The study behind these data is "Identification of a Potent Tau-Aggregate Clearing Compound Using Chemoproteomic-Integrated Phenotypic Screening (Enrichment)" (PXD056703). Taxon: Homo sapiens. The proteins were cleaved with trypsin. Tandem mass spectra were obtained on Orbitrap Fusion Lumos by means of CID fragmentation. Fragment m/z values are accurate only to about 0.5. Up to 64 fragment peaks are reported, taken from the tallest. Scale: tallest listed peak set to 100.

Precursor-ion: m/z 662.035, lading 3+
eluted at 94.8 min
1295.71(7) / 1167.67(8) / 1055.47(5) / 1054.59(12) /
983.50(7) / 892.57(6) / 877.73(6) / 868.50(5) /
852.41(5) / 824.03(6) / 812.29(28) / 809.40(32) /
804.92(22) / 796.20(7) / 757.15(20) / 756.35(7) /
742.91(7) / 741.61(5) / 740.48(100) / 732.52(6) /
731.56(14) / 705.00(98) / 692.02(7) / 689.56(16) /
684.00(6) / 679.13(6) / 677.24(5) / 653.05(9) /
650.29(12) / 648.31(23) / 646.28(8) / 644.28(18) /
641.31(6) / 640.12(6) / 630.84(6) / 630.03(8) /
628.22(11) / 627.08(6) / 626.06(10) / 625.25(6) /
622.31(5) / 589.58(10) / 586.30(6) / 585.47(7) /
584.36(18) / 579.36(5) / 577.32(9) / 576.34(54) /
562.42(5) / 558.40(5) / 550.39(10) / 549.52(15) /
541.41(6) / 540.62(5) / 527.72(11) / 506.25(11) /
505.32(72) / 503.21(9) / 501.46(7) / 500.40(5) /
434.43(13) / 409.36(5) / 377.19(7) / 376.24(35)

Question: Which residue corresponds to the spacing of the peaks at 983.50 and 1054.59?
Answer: The match is alanine (A): gap 71.09, residue mass 71.04.

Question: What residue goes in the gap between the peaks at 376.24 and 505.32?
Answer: Peak-to-peak difference 129.08; matches glutamate (E), residue mass 129.04.

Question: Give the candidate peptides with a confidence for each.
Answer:
#1 TEPTAQQNLALQLAEK[TMT6plex] - 0.99

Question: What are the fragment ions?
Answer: 376.24 [y1], 377.19 [y1 M+1], 409.36 [y5²⁺], 500.40 [b5], 501.46 [y7²⁺], 505.32 [y2], 506.25 [y2 M+1], 527.72 [b10²⁺], 576.34 [y3], 577.32 [y3 M+1], 584.36 [b11²⁺], 628.22 [b6], 648.31 [b12²⁺], 679.13 [y10²⁺], 689.56 [y4], 705.00 [b13²⁺], 731.56 [b14-H2O²⁺], 740.48 [b14²⁺], 742.91 [y11²⁺], 756.35 [b7], 804.92 [b15²⁺], 852.41 [b8-H2O], 877.73 [y14²⁺], 983.50 [b9], 1054.59 [b10], 1055.47 [b10 M+1], 1167.67 [b11], 1295.71 [b12]

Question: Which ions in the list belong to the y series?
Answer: y1, y2, y3, y4, y5, y7, y10, y11 and y14.